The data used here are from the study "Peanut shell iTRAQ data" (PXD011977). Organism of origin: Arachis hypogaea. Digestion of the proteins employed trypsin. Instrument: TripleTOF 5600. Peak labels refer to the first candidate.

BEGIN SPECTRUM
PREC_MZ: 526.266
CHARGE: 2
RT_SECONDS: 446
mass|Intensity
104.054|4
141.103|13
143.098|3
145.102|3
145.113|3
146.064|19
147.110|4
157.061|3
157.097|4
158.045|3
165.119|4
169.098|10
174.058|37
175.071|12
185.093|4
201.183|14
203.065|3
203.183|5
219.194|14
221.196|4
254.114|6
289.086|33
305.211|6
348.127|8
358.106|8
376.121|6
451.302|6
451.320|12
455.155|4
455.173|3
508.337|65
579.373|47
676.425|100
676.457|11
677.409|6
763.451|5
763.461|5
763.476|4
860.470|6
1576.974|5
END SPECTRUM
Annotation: 104.054 -> immonium M, 141.103 -> int PA-CO, 146.064 -> a1, 157.097 -> int SP-CO, 169.098 -> int PA, 174.058 -> b1, 175.071 -> int DS-CO, 185.093 -> int SP, 203.065 -> int DS, 289.086 -> b2, 305.211 -> whole tag, 348.127 -> a3, 358.106 -> b3-H2O, 376.121 -> b3, 451.320 -> y1, 455.155 -> b4-H2O, 508.337 -> y2, 579.373 -> y3, 676.425 -> y4, 763.461 -> y5, 860.470 -> y6-H2O
Ranked matches:
1. (ac)-MDSPAGK(itraq8), probability 99%
Molecular formula: C37[13C]7H74N11[15N]O15S; Share of listed intensity explained: 79%; Bond coverage: 6 of 6; Neutral mass: 1050.517 Da; Stretches of unproven order: none